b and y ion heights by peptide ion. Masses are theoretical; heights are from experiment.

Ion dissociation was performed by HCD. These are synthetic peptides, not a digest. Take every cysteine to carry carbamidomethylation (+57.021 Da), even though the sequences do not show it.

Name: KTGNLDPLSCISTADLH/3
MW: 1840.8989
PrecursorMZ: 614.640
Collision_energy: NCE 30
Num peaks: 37
156.077 57 y1
230.150 1 b2
269.161 32 y2
278.640 1 y5++
287.171 1 b3
315.166 6 b6++
322.156 3 y6++
363.693 32 b7++
378.698 3 y7++
384.188 14 y3
401.214 3 b4
420.235 9 b8++
455.225 21 y4
458.713 7 y8++
463.751 9 b9++
502.229 4 y9++
514.298 9 b5
543.766 7 b10++
556.273 27 y5
600.308 4 b11++
607.298 15 y11++
629.325 50 b6
643.305 100 y6
643.824 3 b12++
664.811 1 y12++
694.348 1 b13++
721.353 1 y13++
726.378 17 b7
756.389 24 y7
778.375 1 y14++
839.462 21 b8
916.419 9 y8
926.494 10 b9
1003.451 14 y9
1086.525 15 b10
1116.535 1 y10
1199.609 1 b11

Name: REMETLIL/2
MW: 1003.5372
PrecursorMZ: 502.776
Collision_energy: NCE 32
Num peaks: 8
132.102 27 y1
245.186 17 y2
324.145 1 b5++
417.191 2 b3
546.234 4 b4
647.282 37 b5
760.366 100 b6
873.450 24 b7

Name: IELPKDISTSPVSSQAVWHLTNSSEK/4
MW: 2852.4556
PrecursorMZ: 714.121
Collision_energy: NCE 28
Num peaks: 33
147.113 11 y1
243.134 73 b2
356.218 19 b3
363.187 4 y3
450.219 3 y4
458.230 5 y8++
551.270 7 y9++
564.262 6 y5
590.632 75 y16+++
600.804 3 y10++
619.643 10 y17+++
636.323 7 y11++
665.310 17 y6
700.352 4 y12++
730.392 8 b20+++
743.868 20 y13++
778.394 24 y7
787.384 93 y14++
809.477 7 b7
827.438 4 b16++
833.422 20 y23+++
836.918 32 y15++
871.117 10 y24+++
885.444 100 y16++
896.509 9 b8
915.453 21 y8
928.961 13 y17++
997.556 8 b9
1023.000 6 y19++
1084.589 16 b10
1101.532 24 y9
1200.601 6 y10
1271.638 6 y11

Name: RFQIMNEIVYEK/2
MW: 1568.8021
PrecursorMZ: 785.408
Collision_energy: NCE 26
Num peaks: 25
147.113 29 y1
276.155 35 y2
304.177 1 b2
432.235 2 b3
439.219 73 y3
460.226 19 b7++
516.768 22 b8++
538.287 24 y4
545.319 6 b4
566.303 24 b9++
647.834 6 b10++
651.371 11 y5
676.360 6 b5
712.356 1 b11++
780.414 2 y6
790.403 6 b6
894.457 2 y7
919.445 41 b7
1025.497 3 y8
1032.530 54 b8
1131.598 100 b9
1266.640 6 y10
1294.661 34 b10
1413.708 3 y11
1423.704 29 b11

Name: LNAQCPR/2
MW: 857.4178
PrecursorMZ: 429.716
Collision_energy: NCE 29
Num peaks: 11
175.119 8 y1
228.134 32 b2
272.172 19 y2
280.634 2 y4++
299.171 17 b3
316.153 2 y5++
373.174 1 y6++
432.202 45 y3
560.261 35 y4
631.298 100 y5
745.341 47 y6

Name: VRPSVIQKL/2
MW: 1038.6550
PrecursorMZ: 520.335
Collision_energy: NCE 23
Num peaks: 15
132.102 3 y1
256.177 19 b2
260.197 32 y2
326.711 5 b6++
388.255 9 y3
390.740 9 b7++
440.262 1 b4
454.787 19 b8++
470.801 1 y8++
501.340 4 y4
539.330 22 b5
652.414 49 b6
780.473 100 b7
784.493 15 y7
908.568 5 b8

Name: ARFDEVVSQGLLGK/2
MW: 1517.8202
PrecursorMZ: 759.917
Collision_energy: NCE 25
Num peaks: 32
147.113 23 y1
204.134 100 y2
228.146 6 b2
317.218 64 y3
375.214 3 b3
409.214 2 b7++
430.302 8 y4
452.730 3 b8++
487.324 29 y5
490.241 43 b4
516.759 3 b9++
545.270 55 b10++
601.812 17 b11++
615.382 10 y6
619.283 18 b5
658.354 6 b12++
686.865 5 b13++
702.414 51 y7
718.352 22 b6
724.399 4 y13++
801.483 19 y8
817.420 61 b7
900.551 14 y9
904.452 12 b8
1029.594 26 y10
1032.511 25 b9
1089.532 43 b10
1144.621 2 y11
1202.616 77 b11
1291.689 13 y12
1315.700 82 b12
1372.722 26 b13

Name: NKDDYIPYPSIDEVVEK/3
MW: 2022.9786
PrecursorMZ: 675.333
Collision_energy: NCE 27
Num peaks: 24
147.113 2 y1
243.145 3 b2
276.155 3 y2
358.172 3 b3
375.177 4 b6++
375.224 3 y3
423.703 14 b7++
473.199 2 b4
474.292 2 y4
508.269 79 y9++
589.801 4 y10++
603.335 5 y5
636.262 27 b5
638.327 15 y11++
694.869 1 y12++
718.362 10 y6
749.346 80 b6
831.446 10 y7
846.399 2 b7
918.478 17 y8
1009.463 23 b8
1015.531 100 y9
1178.594 8 y10
1275.647 16 y11

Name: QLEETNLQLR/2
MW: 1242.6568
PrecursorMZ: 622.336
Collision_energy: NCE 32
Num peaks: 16
175.119 24 y1
242.150 20 b2
288.203 27 y2
371.193 8 b3
372.722 1 y6++
416.262 34 y3
500.235 1 b4
501.764 1 y8++
529.346 25 y4
643.389 43 y5
715.326 1 b6
744.436 69 y6
828.410 1 b7
873.479 57 y7
1002.521 100 y8
1115.605 9 y9

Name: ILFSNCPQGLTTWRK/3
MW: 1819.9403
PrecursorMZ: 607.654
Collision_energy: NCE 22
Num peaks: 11
227.175 22 b2
374.244 1 b3
461.276 1 b4
543.806 2 y9++
623.822 3 y10++
680.843 5 y11++
691.389 1 y5
724.359 18 y12++
797.893 100 y13++
854.435 12 y14++
1086.605 1 y9